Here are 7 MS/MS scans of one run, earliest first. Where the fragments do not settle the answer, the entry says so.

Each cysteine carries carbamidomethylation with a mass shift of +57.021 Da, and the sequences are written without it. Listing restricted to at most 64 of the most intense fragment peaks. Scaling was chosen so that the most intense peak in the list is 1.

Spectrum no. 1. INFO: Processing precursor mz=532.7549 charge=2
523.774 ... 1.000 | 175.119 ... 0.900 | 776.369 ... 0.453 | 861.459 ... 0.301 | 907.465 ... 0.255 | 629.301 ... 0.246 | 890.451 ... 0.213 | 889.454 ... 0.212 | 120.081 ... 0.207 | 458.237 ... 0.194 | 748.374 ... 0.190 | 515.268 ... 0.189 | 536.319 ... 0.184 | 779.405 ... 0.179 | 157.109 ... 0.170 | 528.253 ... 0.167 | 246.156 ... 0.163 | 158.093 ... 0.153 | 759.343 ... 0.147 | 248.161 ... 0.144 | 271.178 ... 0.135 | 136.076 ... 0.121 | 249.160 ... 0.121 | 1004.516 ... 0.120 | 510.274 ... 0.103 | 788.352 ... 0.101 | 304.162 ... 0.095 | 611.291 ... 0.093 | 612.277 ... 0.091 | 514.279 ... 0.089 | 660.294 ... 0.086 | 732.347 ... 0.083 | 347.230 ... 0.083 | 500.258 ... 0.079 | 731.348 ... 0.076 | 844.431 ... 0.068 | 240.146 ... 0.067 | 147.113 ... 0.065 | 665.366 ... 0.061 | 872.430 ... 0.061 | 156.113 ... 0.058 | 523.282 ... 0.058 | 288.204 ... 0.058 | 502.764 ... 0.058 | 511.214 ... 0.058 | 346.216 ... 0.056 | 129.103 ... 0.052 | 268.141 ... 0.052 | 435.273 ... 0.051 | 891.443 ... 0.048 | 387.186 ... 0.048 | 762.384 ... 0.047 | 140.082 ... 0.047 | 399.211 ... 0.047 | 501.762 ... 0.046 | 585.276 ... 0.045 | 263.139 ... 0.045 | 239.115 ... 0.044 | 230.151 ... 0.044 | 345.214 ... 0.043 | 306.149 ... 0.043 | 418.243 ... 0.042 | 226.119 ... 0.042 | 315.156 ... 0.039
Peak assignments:
| m/z | ion |
|---|---|
| 175.119 | y1 |
| 246.156 | y2 |
| 458.237 | y4 |
| 660.294 | y6 |
| 788.352 | y7 |
| 157.109 | y1-H2O |
| 158.093 | y1-NH3 |
| 249.160 | a2 |
| 136.076 | imm Y |
Proposed peptide: IYQSDPDAR
Est. probability: 0.50
Alternatives: LYQSDPDAR (0.50)
Measured neutral mass: 1063.495 Da
Further peaks fit a co-eluting peptide: RQNETFIR [z=2] - y2 288.204, b3 399.211, y3 435.273, b4 528.253, y4 536.319, b5 629.301, y5 665.366, b6 776.369, y6 779.405, b7 889.454, y7 907.465

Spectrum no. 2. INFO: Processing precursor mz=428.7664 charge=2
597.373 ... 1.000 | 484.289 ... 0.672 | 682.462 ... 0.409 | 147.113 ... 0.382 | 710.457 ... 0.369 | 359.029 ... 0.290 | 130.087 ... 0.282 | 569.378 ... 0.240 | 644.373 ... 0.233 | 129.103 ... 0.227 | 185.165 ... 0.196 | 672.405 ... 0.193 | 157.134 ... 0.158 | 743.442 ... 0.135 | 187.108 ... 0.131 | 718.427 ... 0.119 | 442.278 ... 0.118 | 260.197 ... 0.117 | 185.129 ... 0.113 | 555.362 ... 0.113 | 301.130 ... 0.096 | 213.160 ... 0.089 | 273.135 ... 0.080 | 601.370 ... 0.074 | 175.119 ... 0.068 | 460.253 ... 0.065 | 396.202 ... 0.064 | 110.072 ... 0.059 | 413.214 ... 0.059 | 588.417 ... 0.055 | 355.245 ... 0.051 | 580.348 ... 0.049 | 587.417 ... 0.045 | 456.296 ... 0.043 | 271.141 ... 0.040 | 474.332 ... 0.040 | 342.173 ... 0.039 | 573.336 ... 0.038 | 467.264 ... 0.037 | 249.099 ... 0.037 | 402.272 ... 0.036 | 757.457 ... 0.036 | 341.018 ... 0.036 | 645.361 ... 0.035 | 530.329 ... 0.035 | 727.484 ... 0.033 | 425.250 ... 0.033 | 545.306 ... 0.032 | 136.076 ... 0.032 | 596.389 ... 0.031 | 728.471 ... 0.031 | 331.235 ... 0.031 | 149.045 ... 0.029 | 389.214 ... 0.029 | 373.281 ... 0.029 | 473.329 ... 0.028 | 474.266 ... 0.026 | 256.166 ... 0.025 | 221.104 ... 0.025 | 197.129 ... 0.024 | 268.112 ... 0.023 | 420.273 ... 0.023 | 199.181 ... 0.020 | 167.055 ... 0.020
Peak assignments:
| m/z | ion |
|---|---|
| 147.113 | y1 |
| 260.197 | y2 |
| 331.235 | y3 |
| 402.272 | y4 |
| 530.329 | y5 |
| 601.370 | y6 |
| 672.405 | y7 |
| 743.442 | y8 |
| 185.129 | b2 |
| 256.166 | b3 |
| 129.103 | y1-H2O |
| 130.087 | y1-NH3 |
| 157.134 | a2 |
| 271.141 | int(AAQ) |
Proposed peptide: LAAAQAALK
Est. probability: 0.99
Molecular formula: C38H69N11O11 | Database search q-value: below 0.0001 | Measured neutral mass: 855.518 Da
Further peaks fit a co-eluting peptide: RVVELIK [z=2] - b3 355.245, y3 373.281, b4 484.289, b5 597.373, b6 710.457

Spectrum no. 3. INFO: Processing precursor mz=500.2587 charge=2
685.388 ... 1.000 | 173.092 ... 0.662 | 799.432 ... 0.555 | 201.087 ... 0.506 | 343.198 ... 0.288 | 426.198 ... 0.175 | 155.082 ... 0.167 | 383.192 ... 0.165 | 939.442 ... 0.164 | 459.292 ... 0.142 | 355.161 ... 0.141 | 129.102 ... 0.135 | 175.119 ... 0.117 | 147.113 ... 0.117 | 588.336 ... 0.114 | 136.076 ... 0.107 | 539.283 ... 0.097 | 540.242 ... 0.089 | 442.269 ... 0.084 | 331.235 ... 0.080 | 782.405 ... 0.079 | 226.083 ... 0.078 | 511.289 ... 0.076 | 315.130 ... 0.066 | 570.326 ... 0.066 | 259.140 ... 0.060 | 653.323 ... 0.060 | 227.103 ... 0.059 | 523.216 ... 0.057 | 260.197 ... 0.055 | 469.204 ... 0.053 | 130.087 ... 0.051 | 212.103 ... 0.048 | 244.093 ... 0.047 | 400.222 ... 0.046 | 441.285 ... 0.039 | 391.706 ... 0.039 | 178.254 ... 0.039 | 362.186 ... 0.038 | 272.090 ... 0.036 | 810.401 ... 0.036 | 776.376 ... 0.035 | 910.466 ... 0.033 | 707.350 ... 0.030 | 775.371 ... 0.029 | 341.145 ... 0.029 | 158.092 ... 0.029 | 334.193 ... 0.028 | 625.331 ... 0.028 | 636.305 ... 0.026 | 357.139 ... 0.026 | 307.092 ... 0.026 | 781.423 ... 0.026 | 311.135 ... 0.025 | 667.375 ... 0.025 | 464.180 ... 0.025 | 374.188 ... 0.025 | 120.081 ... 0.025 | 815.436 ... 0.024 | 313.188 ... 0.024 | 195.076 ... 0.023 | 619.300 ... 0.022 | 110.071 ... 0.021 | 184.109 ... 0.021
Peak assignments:
| m/z | ion |
|---|---|
| 147.113 | y1 |
| 260.197 | y2 |
| 331.235 | y3 |
| 459.292 | y4 |
| 588.336 | y5 |
| 685.388 | y6 |
| 343.198 | y6++ |
| 799.432 | y7 |
| 400.222 | y7++ |
| 201.087 | b2 |
| 315.130 | b3 |
| 129.102 | y1-H2O |
| 130.087 | y1-NH3 |
| 441.285 | y4-H2O |
| 442.269 | y4-NH3 |
| 570.326 | y5-H2O |
| 667.375 | y6-H2O |
| 334.193 | y6-H2O++ |
| 781.423 | y7-H2O |
| 782.405 | y7-NH3 |
| 391.706 | y7-NH3++ |
| 910.466 | y8-H2O |
| 523.216 | b5-H2O |
| 173.092 | a2 |
| 184.109 | int(NP-CO) |
| 212.103 | int(NP) |
| 226.083 | int(EN-H2O) |
| 227.103 | int(PE) |
| 244.093 | int(EN) |
| 313.188 | int(QAL) |
| 341.145 | int(ENP) |
| 355.161 | int(PEQ) |
| 426.198 | int(PEQA) |
| 469.204 | int(NPEQ) |
| 539.283 | int(PEQAL) |
Proposed peptide: AENPEQALK
Est. probability: 0.99
Molecular formula: C42H70N12O16 | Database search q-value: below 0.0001 | Measured neutral mass: 998.503 Da

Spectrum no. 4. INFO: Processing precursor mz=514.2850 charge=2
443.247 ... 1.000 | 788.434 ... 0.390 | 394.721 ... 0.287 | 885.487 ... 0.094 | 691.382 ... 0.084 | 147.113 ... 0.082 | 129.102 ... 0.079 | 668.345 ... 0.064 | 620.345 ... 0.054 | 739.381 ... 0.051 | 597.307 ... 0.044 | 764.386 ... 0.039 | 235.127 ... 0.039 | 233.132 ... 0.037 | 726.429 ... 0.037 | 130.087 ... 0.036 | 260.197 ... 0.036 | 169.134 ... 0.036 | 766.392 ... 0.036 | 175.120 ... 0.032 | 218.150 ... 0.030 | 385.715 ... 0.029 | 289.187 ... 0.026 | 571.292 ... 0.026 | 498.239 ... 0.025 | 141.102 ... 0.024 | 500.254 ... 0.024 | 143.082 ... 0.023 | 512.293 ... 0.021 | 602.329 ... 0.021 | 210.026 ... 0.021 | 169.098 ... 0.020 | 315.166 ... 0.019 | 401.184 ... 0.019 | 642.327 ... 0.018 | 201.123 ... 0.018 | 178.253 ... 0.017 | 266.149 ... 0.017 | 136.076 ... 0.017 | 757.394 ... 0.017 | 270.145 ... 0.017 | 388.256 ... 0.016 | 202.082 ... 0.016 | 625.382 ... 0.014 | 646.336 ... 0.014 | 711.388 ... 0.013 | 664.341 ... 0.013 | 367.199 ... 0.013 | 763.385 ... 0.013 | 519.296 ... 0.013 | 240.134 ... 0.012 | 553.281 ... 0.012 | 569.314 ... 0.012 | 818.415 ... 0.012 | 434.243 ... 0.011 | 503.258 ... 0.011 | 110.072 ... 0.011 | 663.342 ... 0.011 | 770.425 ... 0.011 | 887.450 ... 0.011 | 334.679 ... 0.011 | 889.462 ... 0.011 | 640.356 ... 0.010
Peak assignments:
| m/z | ion |
|---|---|
| 147.113 | y1 |
| 218.150 | y2 |
| 289.187 | y3 |
| 388.256 | y4 |
| 519.296 | y5 |
| 620.345 | y6 |
| 691.382 | y7 |
| 788.434 | y8 |
| 394.721 | y8++ |
| 885.487 | y9 |
| 443.247 | y9++ |
| 143.082 | b2 |
| 240.134 | b3 |
| 739.381 | b8 |
| 129.102 | y1-H2O |
| 130.087 | y1-NH3 |
| 201.123 | y2-NH3 |
| 602.329 | y6-H2O |
| 770.425 | y8-H2O |
| 385.715 | y8-H2O++ |
| 434.243 | y9-H2O++ |
| 711.388 | a8 |
| 141.102 | int(AP-CO) |
| 169.098 | int(AP) |
| 266.149 | int(APP) |
| 270.145 | int(PAT) |
| 367.199 | int(PPAT) |
| 401.184 | int(PATM) |
| 498.239 | int(PPATM) |
| 500.254 | int(PATMV) |
| 571.292 | int(PATMVA) |
| 597.307 | int(PPATMV) |
Proposed peptide: AAPPATMVAAK
Est. probability: 0.99
Molecular formula: C45H78N12O13S | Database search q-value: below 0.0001 | Measured neutral mass: 1026.555 Da

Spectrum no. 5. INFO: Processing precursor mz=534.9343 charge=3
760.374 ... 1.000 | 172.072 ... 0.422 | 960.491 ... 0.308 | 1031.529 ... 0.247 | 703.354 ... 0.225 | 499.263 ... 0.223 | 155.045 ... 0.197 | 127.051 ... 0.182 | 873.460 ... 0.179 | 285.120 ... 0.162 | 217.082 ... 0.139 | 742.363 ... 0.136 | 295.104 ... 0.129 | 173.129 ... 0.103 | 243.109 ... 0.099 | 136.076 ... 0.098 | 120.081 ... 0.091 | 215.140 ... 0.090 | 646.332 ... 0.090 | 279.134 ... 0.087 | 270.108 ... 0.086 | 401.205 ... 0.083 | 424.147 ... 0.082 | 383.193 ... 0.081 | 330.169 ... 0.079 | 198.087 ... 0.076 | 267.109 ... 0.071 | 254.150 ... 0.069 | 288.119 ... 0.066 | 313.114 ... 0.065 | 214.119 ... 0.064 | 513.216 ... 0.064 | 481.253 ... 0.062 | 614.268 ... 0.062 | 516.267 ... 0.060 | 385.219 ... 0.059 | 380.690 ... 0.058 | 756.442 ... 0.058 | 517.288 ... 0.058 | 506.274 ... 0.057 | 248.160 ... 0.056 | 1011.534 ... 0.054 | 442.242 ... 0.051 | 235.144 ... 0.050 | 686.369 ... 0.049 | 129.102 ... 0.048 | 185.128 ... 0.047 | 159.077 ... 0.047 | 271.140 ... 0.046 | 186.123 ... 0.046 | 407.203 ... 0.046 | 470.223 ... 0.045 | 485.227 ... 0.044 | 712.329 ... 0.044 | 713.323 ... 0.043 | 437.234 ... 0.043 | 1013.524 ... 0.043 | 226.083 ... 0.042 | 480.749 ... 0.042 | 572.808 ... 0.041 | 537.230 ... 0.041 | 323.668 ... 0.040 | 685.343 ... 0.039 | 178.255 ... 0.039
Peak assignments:
| m/z | ion |
|---|---|
| 248.160 | y2 |
| 385.219 | y3 |
| 442.242 | y4 |
| 499.263 | y5 |
| 646.332 | y6 |
| 323.668 | y6++ |
| 703.354 | y7 |
| 760.374 | y8 |
| 380.690 | y8++ |
| 873.460 | y9 |
| 437.234 | y9++ |
| 960.491 | y10 |
| 480.749 | y10++ |
| 1031.529 | y11 |
| 516.267 | y11++ |
| 572.808 | y12++ |
| 172.072 | b2 |
| 243.109 | b3 |
| 129.102 | y1-H2O |
| 481.253 | y5-H2O |
| 685.343 | y7-H2O |
| 742.363 | y8-H2O |
| 1013.524 | y11-H2O |
| 155.045 | b2-NH3 |
| 226.083 | b3-NH3 |
| 313.114 | b4-NH3 |
| 712.329 | b8-H2O |
| 159.077 | int(AS) |
| 185.128 | int(IA) |
| 217.082 | int(SE) |
| 270.108 | int(ASE-H2O) |
| 288.119 | int(ASE) |
| 401.205 | int(ASEI) |
| 120.081 | imm F |
Proposed peptide: GNASEIASIGGFGGHTK
Est. probability: 0.99
Molecular formula: C68H107N21O24 | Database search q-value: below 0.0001 | Measured neutral mass: 1601.781 Da

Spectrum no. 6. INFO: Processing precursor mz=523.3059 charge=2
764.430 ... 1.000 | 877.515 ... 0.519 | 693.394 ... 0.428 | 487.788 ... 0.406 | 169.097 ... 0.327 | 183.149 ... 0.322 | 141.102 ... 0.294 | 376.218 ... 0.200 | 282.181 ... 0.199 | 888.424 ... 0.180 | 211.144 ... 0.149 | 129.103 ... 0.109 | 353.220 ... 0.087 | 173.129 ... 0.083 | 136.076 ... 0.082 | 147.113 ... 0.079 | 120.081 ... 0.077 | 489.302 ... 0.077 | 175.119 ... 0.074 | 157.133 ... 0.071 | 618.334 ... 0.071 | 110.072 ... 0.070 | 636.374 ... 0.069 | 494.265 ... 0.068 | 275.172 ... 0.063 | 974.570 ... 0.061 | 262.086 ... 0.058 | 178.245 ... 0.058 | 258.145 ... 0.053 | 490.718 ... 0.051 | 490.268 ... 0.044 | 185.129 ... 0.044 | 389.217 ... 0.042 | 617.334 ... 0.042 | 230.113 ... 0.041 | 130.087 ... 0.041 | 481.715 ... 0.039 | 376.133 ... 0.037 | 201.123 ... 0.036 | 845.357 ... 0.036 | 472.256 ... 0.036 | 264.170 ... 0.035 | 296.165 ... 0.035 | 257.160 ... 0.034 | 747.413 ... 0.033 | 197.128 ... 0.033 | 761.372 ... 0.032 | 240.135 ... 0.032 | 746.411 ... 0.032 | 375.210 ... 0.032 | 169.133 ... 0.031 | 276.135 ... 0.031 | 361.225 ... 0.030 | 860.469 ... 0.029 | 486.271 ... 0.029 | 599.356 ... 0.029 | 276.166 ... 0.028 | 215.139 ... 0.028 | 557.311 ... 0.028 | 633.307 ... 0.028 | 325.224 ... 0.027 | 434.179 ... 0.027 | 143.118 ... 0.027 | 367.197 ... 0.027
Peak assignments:
| m/z | ion |
|---|---|
| 147.113 | y1 |
| 275.172 | y2 |
| 376.218 | y3 |
| 489.302 | y4 |
| 636.374 | y5 |
| 693.394 | y6 |
| 764.430 | y7 |
| 877.515 | y8 |
| 974.570 | y9 |
| 487.788 | y9++ |
| 169.097 | b2 |
| 282.181 | b3 |
| 353.220 | b4 |
| 557.311 | b6 |
| 129.103 | y1-H2O |
| 130.087 | y1-NH3 |
| 257.160 | y2-H2O |
| 258.145 | y2-NH3 |
| 264.170 | b3-H2O |
| 141.102 | a2 |
| 325.224 | a4 |
| 157.133 | int(IA-CO) |
| 183.149 | int(PI-CO) |
| 185.129 | int(IA) |
| 197.128 | int(IT-H2O) |
| 211.144 | int(PI) |
| 215.139 | int(IT) |
| 230.113 | int(TQ) |
| 276.135 | int(AGF) |
| 389.217 | int(IAGF) |
| 486.271 | int(PIAGF) |
| 490.268 | int(FITQ) |
| 599.356 | int(PIAGFI) |
| 120.081 | imm F |
Proposed peptide: APIAGFITQK
Est. probability: 0.99
Molecular formula: C49H80N12O13 | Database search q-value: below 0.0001 | Measured neutral mass: 1044.597 Da

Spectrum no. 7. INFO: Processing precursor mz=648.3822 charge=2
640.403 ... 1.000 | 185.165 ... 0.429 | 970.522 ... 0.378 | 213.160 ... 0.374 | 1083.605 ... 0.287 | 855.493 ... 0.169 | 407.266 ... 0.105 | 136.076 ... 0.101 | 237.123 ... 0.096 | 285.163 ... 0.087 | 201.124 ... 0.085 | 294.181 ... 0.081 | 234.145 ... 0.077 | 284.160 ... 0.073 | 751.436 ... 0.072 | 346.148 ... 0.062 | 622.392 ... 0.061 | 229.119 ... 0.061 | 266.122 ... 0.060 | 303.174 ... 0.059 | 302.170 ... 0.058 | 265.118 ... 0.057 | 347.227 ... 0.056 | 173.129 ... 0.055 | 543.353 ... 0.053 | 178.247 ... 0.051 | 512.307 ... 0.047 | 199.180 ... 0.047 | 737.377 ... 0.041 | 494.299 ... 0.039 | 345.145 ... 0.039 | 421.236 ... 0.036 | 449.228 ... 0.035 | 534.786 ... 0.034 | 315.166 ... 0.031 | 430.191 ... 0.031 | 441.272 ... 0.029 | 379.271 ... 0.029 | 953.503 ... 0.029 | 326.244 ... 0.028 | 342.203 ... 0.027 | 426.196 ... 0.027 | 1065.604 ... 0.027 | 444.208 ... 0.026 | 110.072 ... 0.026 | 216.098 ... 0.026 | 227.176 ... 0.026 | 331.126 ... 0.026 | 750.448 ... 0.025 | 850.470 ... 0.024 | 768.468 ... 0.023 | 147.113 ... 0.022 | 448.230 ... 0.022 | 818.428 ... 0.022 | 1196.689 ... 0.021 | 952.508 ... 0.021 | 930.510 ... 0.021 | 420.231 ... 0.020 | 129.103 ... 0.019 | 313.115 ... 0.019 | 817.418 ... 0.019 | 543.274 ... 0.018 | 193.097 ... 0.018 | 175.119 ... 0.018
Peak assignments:
| m/z | ion |
|---|---|
| 147.113 | y1 |
| 234.145 | y2 |
| 347.227 | y3 |
| 543.353 | y5 |
| 640.403 | y6 |
| 768.468 | y7 |
| 855.493 | y8 |
| 970.522 | y9 |
| 1083.605 | y10 |
| 1196.689 | y11 |
| 213.160 | b2 |
| 326.244 | b3 |
| 441.272 | b4 |
| 850.470 | b8 |
| 129.103 | y1-H2O |
| 622.392 | y6-H2O |
| 750.448 | y7-H2O |
| 751.436 | y7-NH3 |
| 952.508 | y9-H2O |
| 953.503 | y9-NH3 |
| 1065.604 | y10-H2O |
| 185.165 | a2 |
| 173.129 | int(IS-CO) |
| 199.180 | int(LI-CO) |
| 201.124 | int(IS) |
| 216.098 | int(SQ) |
| 227.176 | int(LI) |
| 229.119 | int(ID) |
| 294.181 | int(PPV) |
| 313.115 | int(DSQ-H2O) |
| 331.126 | int(DSQ) |
| 342.203 | int(LID) |
| 407.266 | int(PPVI) |
| 444.208 | int(IDSQ) |
| 494.299 | int(PPVIS) |
Proposed peptide: VLIDSQPPVISK
Est. probability: 0.99
Molecular formula: C59H102N14O18 | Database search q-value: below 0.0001 | Measured neutral mass: 1294.750 Da

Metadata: The sample originates from Moorella thermoacetica ATCC 39073. Experimental condition: strain: ATCC 39073. Proteins were subjected to digestion with trypsin. Tandem mass spectra were obtained on Orbitrap Fusion Lumos by means of HCD fragmentation.